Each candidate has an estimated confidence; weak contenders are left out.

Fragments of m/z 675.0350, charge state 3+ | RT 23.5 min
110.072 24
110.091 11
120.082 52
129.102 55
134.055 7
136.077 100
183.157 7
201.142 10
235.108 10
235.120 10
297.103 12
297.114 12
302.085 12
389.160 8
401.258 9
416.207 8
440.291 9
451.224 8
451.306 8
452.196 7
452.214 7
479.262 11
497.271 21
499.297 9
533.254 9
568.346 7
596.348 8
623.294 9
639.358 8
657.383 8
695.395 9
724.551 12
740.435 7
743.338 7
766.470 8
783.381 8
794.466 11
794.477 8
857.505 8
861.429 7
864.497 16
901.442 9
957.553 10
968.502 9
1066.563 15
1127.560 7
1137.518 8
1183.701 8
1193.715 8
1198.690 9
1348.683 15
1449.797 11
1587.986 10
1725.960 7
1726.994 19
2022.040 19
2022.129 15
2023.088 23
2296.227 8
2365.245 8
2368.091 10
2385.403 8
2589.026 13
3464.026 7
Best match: (-17.03)-QEKKVVVYLQKLDTAYD [0.90]
PTMs: cyclisation to pyroglutamate on the N-terminus
Monoisotopic mass: 2022.0674 Da
Matched intensity: 29%
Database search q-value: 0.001
Neutral mass: 2022.083 Da
Order not shown by the fragments: Q1-K4, L9-Q10, K11-A15, Y16-D17
Peak annotations:
136.077,imm(Y)
297.103,y2
479.262,b4-H2O
497.271,b4
568.346,a5
596.348,b5
695.395,b6
794.477,b7
957.553,b8
1198.690,b10
1726.994,b15
2023.088,precursor

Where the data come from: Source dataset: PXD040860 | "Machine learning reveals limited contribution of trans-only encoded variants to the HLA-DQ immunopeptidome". The biological material was derived from Homo sapiens. Sample conditions: run type: fraction series; strain: IHW09090; material: HLA-homozygous B lymphoblastoid cells; medium: RPMI with 15% fetal bovine serum and sodium pyruvate; extract: HLA-DQ-bound peptides (SPVL3 antibody affinity eluate); fraction: RP-HPLC fraction 24. There was no protease digestion in this experiment. Instrument used: TripleTOF 5600.